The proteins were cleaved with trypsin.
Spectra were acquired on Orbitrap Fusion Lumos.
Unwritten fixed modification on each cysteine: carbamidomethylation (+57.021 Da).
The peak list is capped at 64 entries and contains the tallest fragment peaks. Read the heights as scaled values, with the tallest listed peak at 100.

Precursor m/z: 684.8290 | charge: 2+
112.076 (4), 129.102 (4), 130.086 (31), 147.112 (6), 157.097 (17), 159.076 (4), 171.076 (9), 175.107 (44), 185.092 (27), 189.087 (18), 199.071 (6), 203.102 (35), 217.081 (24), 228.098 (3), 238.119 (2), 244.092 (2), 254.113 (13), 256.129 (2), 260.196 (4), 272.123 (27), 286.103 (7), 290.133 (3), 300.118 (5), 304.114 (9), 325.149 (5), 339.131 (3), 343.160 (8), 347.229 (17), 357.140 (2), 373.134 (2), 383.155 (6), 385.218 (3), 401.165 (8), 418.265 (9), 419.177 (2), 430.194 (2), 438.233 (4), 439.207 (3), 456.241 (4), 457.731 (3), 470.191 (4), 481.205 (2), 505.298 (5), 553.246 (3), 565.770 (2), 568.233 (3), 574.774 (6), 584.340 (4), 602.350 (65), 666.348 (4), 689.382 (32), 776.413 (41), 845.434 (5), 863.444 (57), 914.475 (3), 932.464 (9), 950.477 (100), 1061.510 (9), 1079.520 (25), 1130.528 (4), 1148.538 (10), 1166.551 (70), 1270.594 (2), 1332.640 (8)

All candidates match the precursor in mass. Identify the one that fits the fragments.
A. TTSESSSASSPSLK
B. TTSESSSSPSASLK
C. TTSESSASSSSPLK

Option B, TTSESSSSPSASLK.

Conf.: 99%
Peak labels: 129.102 [y1-H2O+]; 130.086 [y1-NH3+]; 147.112 [y1+]; 159.076 [internal SA]; 171.076 [internal TS-H2O]; 175.107 [a2+]; 185.092 [b2-H2O+]; 189.087 [internal TS]; 199.071 [internal SE-H2O]; 203.102 [b2+]; 217.081 [internal SE]; 238.119 [internal PSA-H2O]; 256.129 [internal PSA]; 260.196 [y2+]; 272.123 [b3-H2O+]; 286.103 [internal SES-H2O]; 290.133 [b3+]; 304.114 [internal SES]; 343.160 [internal SPSA]; 347.229 [y3+]; 401.165 [b4-H2O+]; 418.265 [y4+]; 419.177 [b4+]; 456.241 [internal PSASL]; 505.298 [y5+]; 574.774 [y12-H2O++]; 584.340 [y6-H2O+]; 602.350 [y6+]; 689.382 [y7+]; 776.413 [y8+]; 845.434 [y9-H2O+]; 863.444 [y9+]; 932.464 [y10-H2O+]; 950.477 [y10+]; 1061.510 [y11-H2O+]; 1079.520 [y11+]; 1148.538 [y12-H2O+]; 1166.551 [y12+]